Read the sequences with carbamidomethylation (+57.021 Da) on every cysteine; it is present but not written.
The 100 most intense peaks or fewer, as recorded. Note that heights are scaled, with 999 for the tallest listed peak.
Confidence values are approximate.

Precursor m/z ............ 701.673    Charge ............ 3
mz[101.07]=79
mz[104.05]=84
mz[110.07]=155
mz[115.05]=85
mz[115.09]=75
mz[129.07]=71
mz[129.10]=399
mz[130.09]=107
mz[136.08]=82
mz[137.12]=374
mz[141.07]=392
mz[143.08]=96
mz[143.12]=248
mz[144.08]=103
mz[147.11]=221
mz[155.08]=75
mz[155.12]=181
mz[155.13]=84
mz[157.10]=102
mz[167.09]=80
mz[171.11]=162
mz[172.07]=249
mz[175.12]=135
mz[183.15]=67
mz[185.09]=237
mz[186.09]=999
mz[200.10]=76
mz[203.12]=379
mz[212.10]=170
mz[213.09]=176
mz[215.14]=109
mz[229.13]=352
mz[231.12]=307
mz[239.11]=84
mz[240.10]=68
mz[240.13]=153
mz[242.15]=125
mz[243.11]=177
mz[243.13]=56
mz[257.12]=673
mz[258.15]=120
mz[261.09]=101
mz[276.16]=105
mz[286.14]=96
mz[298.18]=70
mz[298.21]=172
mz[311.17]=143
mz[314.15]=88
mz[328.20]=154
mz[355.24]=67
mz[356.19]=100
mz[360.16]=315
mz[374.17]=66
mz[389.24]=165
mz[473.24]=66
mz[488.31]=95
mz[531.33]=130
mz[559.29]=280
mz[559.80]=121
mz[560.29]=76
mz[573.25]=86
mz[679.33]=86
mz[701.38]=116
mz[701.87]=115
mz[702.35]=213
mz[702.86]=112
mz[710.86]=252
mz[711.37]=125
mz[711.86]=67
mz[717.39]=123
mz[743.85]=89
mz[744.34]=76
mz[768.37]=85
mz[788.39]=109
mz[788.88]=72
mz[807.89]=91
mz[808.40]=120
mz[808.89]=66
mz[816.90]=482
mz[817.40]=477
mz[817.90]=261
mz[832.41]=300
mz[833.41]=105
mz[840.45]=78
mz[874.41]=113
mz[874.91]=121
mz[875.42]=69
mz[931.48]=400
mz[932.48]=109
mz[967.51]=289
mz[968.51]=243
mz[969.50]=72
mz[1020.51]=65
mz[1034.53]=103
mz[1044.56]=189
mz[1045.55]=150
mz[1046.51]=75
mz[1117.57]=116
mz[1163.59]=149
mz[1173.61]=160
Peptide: GGAAVDPDSGLEHSAHVLEKGG (confidence 0.90)
Elemental formula: C88H139N27O33
Intensity explained: 33%
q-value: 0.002
Source protein: Poly [ADP-ribose] polymerase 1 (PARP1, P09874)
Species: Homo sapiens
Ion assignments:
- 110.07: imm H
- 115.05: b2
- 186.09: b3
- 200.10: internal-GAA
- 229.13: a4
- 239.11: b4-H2O
- 242.15: internal-AAV
- 257.12: b4
- 286.14: internal-AVD
- 328.20: a5
- 356.19: b5
- 710.86: y14^2+
- 711.37: y14^2+ isotope
- 768.37: y15^2+
- 807.89: y16-H2O^2+
- 808.40: y16-NH3^2+
- 808.89: y16-NH3^2+ isotope
- 816.90: y16^2+
- 817.40: y16^2+ isotope
- 817.90: y16^2+ 2nd isotope
- 874.41: y17^2+
- 874.91: y17^2+ isotope
- 875.42: y17^2+ 2nd isotope
- 1034.53: y10
- 1163.59: y11

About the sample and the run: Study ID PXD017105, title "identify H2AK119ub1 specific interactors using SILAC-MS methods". Origin (species): Homo sapiens. The study seeks nuclear proteins that bind specifically to nucleosomes carrying H2A lysine 119 monoubiquitination. Immobilised unmodified H2A or H2AK119ub1 mononucleosomes were incubated with SILAC light or heavy 293T nuclear extracts, and the pull-downs were combined and analysed in forward and label-swapped reverse experiments, each in duplicate. Conditions of this sample: strain: HEK293T; material: nuclear extract pull-down; extract: mononucleosome pull-down, in-gel digest; bait: H2AK119ub1 mononucleosome and unmodified H2A mononucleosome mixed. Digested with trypsin. Which instrument and fragmentation? Q Exactive and HCD.